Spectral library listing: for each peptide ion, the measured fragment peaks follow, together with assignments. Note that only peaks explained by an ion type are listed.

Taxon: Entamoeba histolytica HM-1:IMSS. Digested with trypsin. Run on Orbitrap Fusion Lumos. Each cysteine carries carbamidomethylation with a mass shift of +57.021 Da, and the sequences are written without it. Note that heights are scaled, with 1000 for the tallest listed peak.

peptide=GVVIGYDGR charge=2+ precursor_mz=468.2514
129.1021  471 [a2]
136.0757  154 [imm(Y)]
143.1177  20 [internal IG-CO]
157.0971  335 [b2]
158.0924  43 [y1-NH3]
171.1127  21 [internal IG]
175.1189  108 [y1]
185.1648  239 [internal VI-CO]
213.1597  55 [internal VI]
215.1137  25 [y2-NH3]
232.1404  369 [y2]
256.1656  329 [b3]
330.1404  35 [y3-NH3]
340.6708  18 [y6 2+]
347.1671  31 [y3]
510.2306  89 [y4]
550.2267  31 [y5-NH3]
567.2517  1000 [y5]
663.3090  18 [y6-NH3]
680.3346  634 [y6]
779.4036  229 [y7]
Match probability: 0.99

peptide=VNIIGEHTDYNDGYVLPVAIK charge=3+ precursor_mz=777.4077
169.1333  81 [internal PV-CO]
186.1235  80 [a2]
197.0920  171 [b2-NH3]
197.1284  106 [internal PV]
200.1393  109 [internal NI-CO]
214.1186  1000 [b2]
228.1343  64 [internal NI]
260.1967  93 [y2]
264.1811  33 [y5 2+]
268.1654  298 [internal PVA]
324.1302  54 [internal GEH]
327.2025  236 [b3]
331.2338  179 [y3]
381.2497  192 [internal LPVA]
527.3548  722 [y5]
640.4387  390 [y6]
739.5066  391 [y7]
852.9343  41 [y15 2+]
902.5707  97 [y8]
937.4575  37 [y17-NH3 2+]
945.9650  43 [y17 2+]
946.4653  66 [y17 2+ iso1]
959.5916  143 [y9]
979.4835  68 [b9]
994.0002  43 [y18-NH3 2+]
1002.5068  80 [y18 2+]
1059.0476  41 [y19 2+]
1074.6188  80 [y10]
1142.5410  52 [b10]
1188.6641  40 [y11]
1256.5885  41 [b11]
1411.6123  51 [b13-NH3]
1428.6368  158 [b13]
1466.7513  33 [y13]
1567.8020  44 [y14]
1574.6847  34 [b14-NH3]
1591.7113  69 [b14]
Match probability: 0.99

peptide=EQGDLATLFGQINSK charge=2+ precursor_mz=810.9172
186.0874  92 [internal QG]
215.1389  52 [internal TL]
234.1449  182 [y2]
240.0980  768 [b2-H2O]
241.0822  125 [b2-NH3]
258.1084  223 [b2]
286.1399  72 [internal GDL]
297.1193  303 [b3-H2O]
301.1145  119 [internal QGD]
331.1614  85 [y3-NH3]
333.1558  128 [internal FGQ]
348.1877  447 [y3]
357.1767  68 [internal GDLA]
412.1464  1000 [b4-H2O]
430.1562  74 [b4]
446.2403  81 [internal LFGQ]
461.2719  318 [y4]
515.2463  54 [a5]
525.2302  253 [b5-H2O]
543.2415  55 [b5]
571.3195  47 [y5-H2O]
572.3048  59 [y5-NH3]
589.3302  98 [y5]
596.2669  106 [b6-H2O]
629.3256  78 [y6-NH3]
646.3516  614 [y6]
697.3122  85 [b7-H2O]
776.3953  81 [y7-NH3]
793.4197  780 [y7]
906.5027  392 [y8]
989.5422  48 [y9-H2O]
1007.5510  702 [y9]
1060.5782  83 [y10-H2O]
1061.5740  89 [y10-H2O iso1]
1078.5880  582 [y10]
1191.6724  193 [y11]
1306.7015  56 [y12]
1363.7201  279 [y13]
Match probability: 0.99